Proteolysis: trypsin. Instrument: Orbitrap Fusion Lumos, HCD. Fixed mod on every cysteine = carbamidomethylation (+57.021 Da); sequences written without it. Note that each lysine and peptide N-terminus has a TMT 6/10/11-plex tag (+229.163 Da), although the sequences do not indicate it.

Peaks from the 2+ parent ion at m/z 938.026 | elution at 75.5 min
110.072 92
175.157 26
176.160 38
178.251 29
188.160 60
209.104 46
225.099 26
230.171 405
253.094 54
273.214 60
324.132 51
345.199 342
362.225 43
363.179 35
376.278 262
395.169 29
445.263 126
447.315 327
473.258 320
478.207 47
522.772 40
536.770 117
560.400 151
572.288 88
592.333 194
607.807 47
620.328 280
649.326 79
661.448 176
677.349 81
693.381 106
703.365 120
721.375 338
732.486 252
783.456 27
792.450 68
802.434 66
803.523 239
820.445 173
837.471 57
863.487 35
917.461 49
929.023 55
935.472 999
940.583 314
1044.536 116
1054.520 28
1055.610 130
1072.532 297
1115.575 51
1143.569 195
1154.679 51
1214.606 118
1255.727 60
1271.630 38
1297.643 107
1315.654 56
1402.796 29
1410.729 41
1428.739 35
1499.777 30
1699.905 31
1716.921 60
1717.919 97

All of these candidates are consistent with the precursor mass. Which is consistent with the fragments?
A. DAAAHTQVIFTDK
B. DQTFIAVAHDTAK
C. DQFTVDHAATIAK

C. How many b and y ions match? 3 for A, 9 for B and 26 for C.

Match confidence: 0.99
Ion assignments:
935.47 b6
230.17 intact tag
345.20 b1
721.38 b4
447.32 y2
473.26 b2
940.58 y7
1072.53 b7
620.33 b3
376.28 y1
732.49 y5
803.52 y6
1143.57 b8
592.33 a3
661.45 y4
820.45 b5
560.40 y3
1055.61 y8
445.26 a2
703.37 b4-H2O
1214.61 b9
536.77 b7++
1044.54 a7
1297.64 b10-H2O
693.38 a4
110.07 immonium H
572.29 b8++
649.33 b10-H2O++
792.45 a5
802.43 b5-H2O
1255.73 y10
1315.65 b10
929.02 p-H2O++
253.09 internal-DH
1115.58 a8
324.13 internal-DHA
1154.68 y9
917.46 b6-H2O
607.81 b9++
209.10 internal-HA
1410.73 b11-H2O
1428.74 b11
1499.78 b12
395.17 internal-DHAA
1402.80 y11
1054.52 b7-H2O
225.10 internal-DH-CO